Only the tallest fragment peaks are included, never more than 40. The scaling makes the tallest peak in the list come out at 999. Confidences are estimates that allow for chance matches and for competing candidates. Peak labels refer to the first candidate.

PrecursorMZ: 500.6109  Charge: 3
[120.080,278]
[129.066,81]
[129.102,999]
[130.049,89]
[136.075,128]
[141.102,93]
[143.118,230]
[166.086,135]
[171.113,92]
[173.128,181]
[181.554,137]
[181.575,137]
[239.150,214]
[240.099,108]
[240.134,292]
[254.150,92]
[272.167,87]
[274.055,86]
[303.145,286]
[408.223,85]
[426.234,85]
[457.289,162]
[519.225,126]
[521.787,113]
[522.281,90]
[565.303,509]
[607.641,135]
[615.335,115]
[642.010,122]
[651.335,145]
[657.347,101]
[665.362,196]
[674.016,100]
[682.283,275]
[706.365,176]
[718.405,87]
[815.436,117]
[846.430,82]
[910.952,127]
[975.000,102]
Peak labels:
y4	457.29
y7 +DKD	815.44
y7++	408.22
y10++ +GGI	521.79
y11++ +S	565.30
y13++ +TV	665.36
b2 +GL	171.11
b3-H2O	254.15
a2	143.12
Potential peptides:
1) GLTVSGGIDKDGKPR [90%]
Molecular formula: C63H110N20O22
Intensity explained: 23%
From protein: Glutamate receptor-interacting protein 1 (GRIP1, Q9Y3R0)
Species: Homo sapiens
Measured neutral mass: 1498.811 Da
Specificity: one end was not made by the enzyme

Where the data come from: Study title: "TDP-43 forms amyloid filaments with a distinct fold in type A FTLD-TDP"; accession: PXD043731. The sample comes from Homo sapiens. Protease for the digest: chymotrypsin. Fragment spectra were generated by HCD and measured on Orbitrap Eclipse.